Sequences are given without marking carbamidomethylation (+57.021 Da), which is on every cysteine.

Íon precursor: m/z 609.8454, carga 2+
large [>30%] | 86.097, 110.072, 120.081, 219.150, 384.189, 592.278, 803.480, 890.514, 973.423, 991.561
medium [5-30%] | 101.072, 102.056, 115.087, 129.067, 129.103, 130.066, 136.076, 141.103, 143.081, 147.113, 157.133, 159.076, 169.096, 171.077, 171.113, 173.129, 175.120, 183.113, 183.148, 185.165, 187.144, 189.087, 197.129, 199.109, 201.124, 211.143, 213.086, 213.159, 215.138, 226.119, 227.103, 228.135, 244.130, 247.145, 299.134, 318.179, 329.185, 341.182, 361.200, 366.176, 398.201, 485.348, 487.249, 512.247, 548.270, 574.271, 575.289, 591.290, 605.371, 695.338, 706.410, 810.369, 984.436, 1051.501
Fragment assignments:
m/z 175.120: y(1) +R
m/z 803.480: y(7)
m/z 890.514: y(8) +S
m/z 991.561: y(9) +T
m/z 129.067: b(2) +GA
m/z 228.135: b(3) +V
m/z 329.185: b(4) +T
m/z 398.201: b(5)-H2O
m/z 101.072: a(2)
m/z 86.097: imm. L/I
m/z 120.081: imm. F
ID: GAVTSPTFVIAR
Est. probability: 0.99
Modified residues: none | Theoretical neutral mass: 1217.6768 Da | Explained intensity: 37% | Bonds covered: 5 of 11 | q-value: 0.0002 | From protein: tRNA threonylcarbamoyladenosine biosynthesis protein TsaE (tsaE, A0ABY3Z487) | Location: 60-71 | Protein's organism: Streptomyces rimosus

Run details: Sample organism: Streptomyces rimosus subsp. rimosus. Experimental condition: material: cells. Digested with trypsin. Instrument for these spectra: Q Exactive HF. Charge deconvolution was applied to those fragments whose charge was readable.